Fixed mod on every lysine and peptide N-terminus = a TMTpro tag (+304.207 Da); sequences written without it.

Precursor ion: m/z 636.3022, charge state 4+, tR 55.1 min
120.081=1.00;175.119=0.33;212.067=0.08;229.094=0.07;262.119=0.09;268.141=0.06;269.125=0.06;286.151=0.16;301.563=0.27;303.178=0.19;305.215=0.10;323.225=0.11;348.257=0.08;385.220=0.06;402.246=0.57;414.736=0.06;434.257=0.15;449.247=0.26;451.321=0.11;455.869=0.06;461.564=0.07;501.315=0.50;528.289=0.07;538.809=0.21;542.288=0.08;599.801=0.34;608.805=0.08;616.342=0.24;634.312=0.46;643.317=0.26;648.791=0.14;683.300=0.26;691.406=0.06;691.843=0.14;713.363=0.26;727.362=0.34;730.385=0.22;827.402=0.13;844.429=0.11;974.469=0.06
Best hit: ETRHS[Phospho]WDSPAFNNDVVQR
Probability correct: 98%
Theoretical neutral mass: 2541.1723 Da; Matched intensity: 78%; Bonds covered: 11 of 17; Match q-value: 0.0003; Neutral mass: 2541.180 Da; Order not fixed by the main ion series: T2-R3, S5-D7, S8-F11
Peak assignments: 175.119 -> y1, 303.178 -> y2, 402.246 -> y3, 501.315 -> y4, 616.342 -> y5, 730.385 -> y6, 844.429 -> y7, 434.257 -> b1, 691.406 -> b3, 414.736 -> b4++, 648.791 -> b7++, 286.151 -> y2-NH3, 385.220 -> y3-NH3, 713.363 -> y6-NH3, 827.402 -> y7-NH3, 974.469 -> y8-NH3, 449.247 -> b5-H3PO4++, 542.288 -> b6-H3PO4++, 599.801 -> b7-H3PO4++, 643.317 -> b8-H3PO4++, 683.300 -> b8-H2O++, 691.843 -> b9-H3PO4++, 727.362 -> b10-H3PO4++, 229.094 -> internal-NN, 262.119 -> internal-FN, 120.081 -> Imm-F, 305.215 -> intact tag

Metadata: The sample analysed here came from Mus musculus. Proteolysis: trypsin. Fragmentation by HCD; spectra measured on Q Exactive HF.